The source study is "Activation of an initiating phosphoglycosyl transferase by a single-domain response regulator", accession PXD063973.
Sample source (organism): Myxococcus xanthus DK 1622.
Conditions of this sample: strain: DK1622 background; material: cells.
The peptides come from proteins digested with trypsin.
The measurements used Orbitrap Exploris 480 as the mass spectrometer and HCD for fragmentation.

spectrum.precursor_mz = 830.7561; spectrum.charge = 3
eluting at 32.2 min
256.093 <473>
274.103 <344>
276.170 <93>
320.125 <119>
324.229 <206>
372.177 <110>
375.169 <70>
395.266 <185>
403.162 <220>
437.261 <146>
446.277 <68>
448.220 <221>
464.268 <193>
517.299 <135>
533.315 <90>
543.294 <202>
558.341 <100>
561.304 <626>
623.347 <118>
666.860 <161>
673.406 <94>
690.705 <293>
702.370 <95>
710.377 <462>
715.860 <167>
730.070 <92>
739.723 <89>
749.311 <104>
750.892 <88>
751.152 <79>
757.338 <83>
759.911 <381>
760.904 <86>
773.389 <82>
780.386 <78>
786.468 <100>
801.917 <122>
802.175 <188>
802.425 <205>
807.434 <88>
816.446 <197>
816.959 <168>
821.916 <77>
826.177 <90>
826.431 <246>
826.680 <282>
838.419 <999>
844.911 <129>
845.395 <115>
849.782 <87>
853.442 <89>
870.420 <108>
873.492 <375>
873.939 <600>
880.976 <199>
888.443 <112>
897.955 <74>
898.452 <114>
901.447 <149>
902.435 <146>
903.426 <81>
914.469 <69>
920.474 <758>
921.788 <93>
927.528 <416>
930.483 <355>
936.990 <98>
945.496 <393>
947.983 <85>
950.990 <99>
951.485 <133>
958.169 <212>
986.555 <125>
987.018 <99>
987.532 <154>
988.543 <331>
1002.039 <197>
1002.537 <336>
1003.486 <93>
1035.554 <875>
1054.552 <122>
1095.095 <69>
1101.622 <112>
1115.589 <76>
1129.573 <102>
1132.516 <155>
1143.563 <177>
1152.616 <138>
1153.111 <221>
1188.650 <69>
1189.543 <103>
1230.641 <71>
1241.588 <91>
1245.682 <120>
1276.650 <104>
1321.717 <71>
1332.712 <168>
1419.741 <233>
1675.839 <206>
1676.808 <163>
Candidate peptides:
* DASFPLLAPNSTFSDPKVEEAVR (prob. 99%)
Mods: none; Theoretical neutral mass: 2489.2438 Da; Error: +1.1 ppm; Intensity explained: 32%; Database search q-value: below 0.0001; Protein's organism: Myxococcus xanthus; Order not fixed by the main ion series: D1-A2, P9-T12, S14-D15, P16-K17, V18-R23
Fragment ions: 838.419: y15++; 1035.554: y19++; 873.939: y16++; 256.093: b3-H2O; 927.528: y8; 930.483: y17++; 274.103: b3; 1153.111: y21++ isotope; 403.162: b4-H2O; 324.229: PLL internal; 1675.839: y15; 464.268: y8++; 395.266: PLLA internal; 1152.616: y21++; 1276.650: y11; 1129.573: y10; 987.018: y18++; 702.370: y6; 739.723: y20+++
Probable co-eluting peptide: DGFKLPDETEGKIEELVSSGSIDSIRPTATK (4+), giving 320.125: b3; 448.220: b4; 517.299: y5; 561.304: b5; 773.389: b7; 988.543: y9; 1101.622: y10; 1132.516: b10; 1189.543: b11; 1245.682: y12; 1332.712: y13; 1419.741: y14